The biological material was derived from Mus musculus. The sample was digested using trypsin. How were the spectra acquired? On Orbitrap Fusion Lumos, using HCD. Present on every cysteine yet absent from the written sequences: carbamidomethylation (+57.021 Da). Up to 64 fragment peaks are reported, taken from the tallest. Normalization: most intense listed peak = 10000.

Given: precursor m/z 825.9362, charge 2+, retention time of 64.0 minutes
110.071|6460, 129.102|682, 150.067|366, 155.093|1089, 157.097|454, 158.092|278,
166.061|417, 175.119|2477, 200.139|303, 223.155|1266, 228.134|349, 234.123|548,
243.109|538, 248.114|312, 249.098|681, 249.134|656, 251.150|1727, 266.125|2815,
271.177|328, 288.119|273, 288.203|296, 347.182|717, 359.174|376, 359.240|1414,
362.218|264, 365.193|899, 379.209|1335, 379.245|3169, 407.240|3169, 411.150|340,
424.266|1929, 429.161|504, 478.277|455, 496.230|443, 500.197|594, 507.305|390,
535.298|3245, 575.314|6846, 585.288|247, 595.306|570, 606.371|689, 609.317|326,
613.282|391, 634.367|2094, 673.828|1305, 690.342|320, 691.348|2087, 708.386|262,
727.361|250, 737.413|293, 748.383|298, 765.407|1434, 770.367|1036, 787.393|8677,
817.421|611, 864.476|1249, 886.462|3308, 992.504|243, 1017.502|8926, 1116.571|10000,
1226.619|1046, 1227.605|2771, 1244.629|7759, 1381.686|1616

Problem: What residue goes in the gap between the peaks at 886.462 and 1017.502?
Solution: Gap 131.040: methionine (M), residue mass 131.040.

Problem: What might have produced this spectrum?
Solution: {"GVLHQVMVPDSEALR": "near certain"}

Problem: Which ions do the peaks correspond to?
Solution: 110.071 imm(H); 129.102 a2; 157.097 b2; 158.092 y1-NH3; 175.119 y1; 200.139 internal-QV-CO; 223.155 internal-LH-CO; 228.134 internal-QV; 251.150 internal-LH; 266.125 internal-HQ; 271.177 y2-NH3; 288.119 internal-SEA; 288.203 y2; 359.174 internal-QVM; 359.240 y3; 365.193 internal-HQV; 379.209 internal-LHQ; 379.245 a4; 407.240 b4; 429.161 internal-PDSE; 478.277 internal-VLHQ; 496.230 internal-HQVM; 500.197 internal-PDSEA; 507.305 a5; 535.298 b5; 575.314 y5; 606.371 a6; 613.282 internal-PDSEAL; 634.367 b6; 673.828 b13-NH3(2+); 690.342 y6; 691.348 y12(2+); 737.413 a7; 748.383 b7-NH3; 765.407 b7; 770.367 y7-NH3; 787.393 y7; 817.421 prec-NH3(2+); 864.476 b8; 886.462 y8; 1017.502 y9; 1116.571 y10; 1226.619 y11-H2O; 1227.605 y11-NH3; 1244.629 y11; 1381.686 y12

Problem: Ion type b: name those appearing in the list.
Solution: b2, b4, b5, b6, b7 and b8.

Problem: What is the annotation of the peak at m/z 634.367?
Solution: The peak at m/z 634.367 comes from b6, that is, the first 6 residues (GVLHQV), charge 1+.

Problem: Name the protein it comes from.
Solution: DnaJ homolog subfamily C member 11 (Dnajc11, Q5U458), residues 533 to 547.